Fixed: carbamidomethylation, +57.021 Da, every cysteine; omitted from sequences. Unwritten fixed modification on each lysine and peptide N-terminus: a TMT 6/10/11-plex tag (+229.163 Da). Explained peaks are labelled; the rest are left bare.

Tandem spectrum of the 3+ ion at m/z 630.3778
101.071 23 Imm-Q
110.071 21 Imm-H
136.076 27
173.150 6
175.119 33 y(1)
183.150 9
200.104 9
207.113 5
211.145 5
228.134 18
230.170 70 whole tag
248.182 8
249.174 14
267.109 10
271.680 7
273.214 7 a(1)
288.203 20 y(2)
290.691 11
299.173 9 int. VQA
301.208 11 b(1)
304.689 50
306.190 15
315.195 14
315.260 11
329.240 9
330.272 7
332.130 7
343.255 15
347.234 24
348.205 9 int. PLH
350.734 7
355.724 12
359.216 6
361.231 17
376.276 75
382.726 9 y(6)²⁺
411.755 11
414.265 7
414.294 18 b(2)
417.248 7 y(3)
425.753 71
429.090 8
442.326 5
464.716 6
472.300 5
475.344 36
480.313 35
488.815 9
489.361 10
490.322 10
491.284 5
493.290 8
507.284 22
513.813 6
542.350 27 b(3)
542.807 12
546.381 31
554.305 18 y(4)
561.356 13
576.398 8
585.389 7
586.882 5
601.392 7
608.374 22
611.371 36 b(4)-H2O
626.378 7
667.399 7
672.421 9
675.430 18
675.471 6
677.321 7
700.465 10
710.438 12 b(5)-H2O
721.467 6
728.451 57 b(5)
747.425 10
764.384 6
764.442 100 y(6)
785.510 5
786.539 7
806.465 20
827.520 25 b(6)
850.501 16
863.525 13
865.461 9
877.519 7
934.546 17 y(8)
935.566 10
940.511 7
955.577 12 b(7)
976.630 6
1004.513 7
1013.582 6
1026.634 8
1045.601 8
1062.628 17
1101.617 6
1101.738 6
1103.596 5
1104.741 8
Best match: ALQSVVQAVPLHELR (99%)
Modifications: only the fixed ones
Formula: C82[13C]4H146N23[15N]O23
Mass error: +1.0 ppm
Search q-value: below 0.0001
Protein's organism: Rattus norvegicus
Order taken from the database: S4-V5, A8-V9, P10-L11

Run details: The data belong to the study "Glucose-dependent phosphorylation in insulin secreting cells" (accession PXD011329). Derived from Rattus norvegicus. RIPA lysis, TCEP reduction, iodoacetamide alkylation, methanol/chloroform precipitation, trypsin/LysC digestion, TMT10plex labelling and pooling, TiO2 phosphopeptide enrichment; nano RP-LC MS/MS on an LTQ Orbitrap Elite with C18 PepMap columns. Conditions of this sample: strain: INS-1E; material: cell lysate; medium: Krebs-Ringer bicarbonate HEPES buffer; multiplexed conditions: high glucose 16.7 mM and low glucose 2.5 mM at 5, 30 and 60 min. Proteins were digested with trypsin. The instrument was LTQ Orbitrap Elite.